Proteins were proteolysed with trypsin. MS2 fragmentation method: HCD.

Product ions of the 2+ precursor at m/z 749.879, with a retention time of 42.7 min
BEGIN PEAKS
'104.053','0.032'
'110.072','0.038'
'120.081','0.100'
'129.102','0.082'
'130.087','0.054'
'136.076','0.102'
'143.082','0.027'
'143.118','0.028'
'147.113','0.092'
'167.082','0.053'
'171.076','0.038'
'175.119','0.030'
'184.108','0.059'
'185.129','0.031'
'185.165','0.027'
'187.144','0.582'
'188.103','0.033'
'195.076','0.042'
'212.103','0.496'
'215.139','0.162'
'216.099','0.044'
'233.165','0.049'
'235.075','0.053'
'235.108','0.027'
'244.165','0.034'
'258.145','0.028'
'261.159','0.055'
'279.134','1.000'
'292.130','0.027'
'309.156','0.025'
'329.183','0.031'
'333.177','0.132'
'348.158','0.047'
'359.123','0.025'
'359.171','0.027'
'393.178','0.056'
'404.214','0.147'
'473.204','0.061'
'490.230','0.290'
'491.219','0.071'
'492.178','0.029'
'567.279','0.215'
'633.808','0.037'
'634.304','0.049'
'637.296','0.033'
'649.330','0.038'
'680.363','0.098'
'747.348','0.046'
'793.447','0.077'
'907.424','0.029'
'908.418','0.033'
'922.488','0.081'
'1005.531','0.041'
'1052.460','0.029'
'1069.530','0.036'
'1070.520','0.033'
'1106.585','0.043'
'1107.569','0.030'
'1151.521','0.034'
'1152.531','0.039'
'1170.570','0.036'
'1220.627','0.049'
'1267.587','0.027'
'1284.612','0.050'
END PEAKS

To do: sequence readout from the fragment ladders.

The 2+ precursor at m/z 749.879 corresponds to a neutral mass of 1497.743 Da.

The y-ion series, read from the C-terminus, with a start of 19.018 (water plus a proton):
y1 147.113: +128.095 = K
y(n) 333.177: +186.064 = possibly W, or A + D, or E + G
y(n) 404.214: +71.037 = A
y(n) 567.279: +163.065 = Y
y(n) 680.363: +113.084 = L/I
y(n) 793.447: +113.084 = L/I
y(n) 922.488: +129.041 = E
y(n) 1069.530: +147.042 = M(+15.99)
y(n) 1170.570: +101.040 = T
y(n) 1284.612: +114.042 = N
What is left from the last y ion to MH+: 214.14 = possibly L/I + T

Reading the b ions from the N-terminus, with a proton (1.007) as the start:
b2 215.139: +214.132 = possibly L/I + T
b3 329.183: +114.044 = N

From these steps alone: <gap 214.132>NTM[Oxidation]ELLYA<gap 186.064>K. Leu and Ile weigh the same, so both are written L.

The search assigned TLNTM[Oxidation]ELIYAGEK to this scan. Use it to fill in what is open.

214.132: TL, 214.132 by calculation
186.064: GE, 186.064 by calculation
Its calculated mass is 1497.738 Da, and the precursor gives 1497.743.

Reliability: firm, 99%
Annotated peaks: y(1) (147.113), y(3) (333.177), y(4) (404.214), y(5) (567.279), y(6) (680.363), y(7) (793.447), y(8) (922.488), y(9) (1069.530), y(10) (1170.570), y(11) (1284.612), b(2) (215.139), b(3) (329.183), y(1)-H2O (129.102), y(1)-NH3 (130.087), y(2)-H2O (258.145), y(9)-CH4SO (1005.531), y(11)-NH3 (1267.587), y(11)-H2O++ (633.808), y(11)-NH3++ (634.304), a(2) (187.144), int YAG (292.130), int TM[Oxidation]EL (491.219), int NTM[Oxidation]E (492.178), imm M (104.053), imm Y (136.076)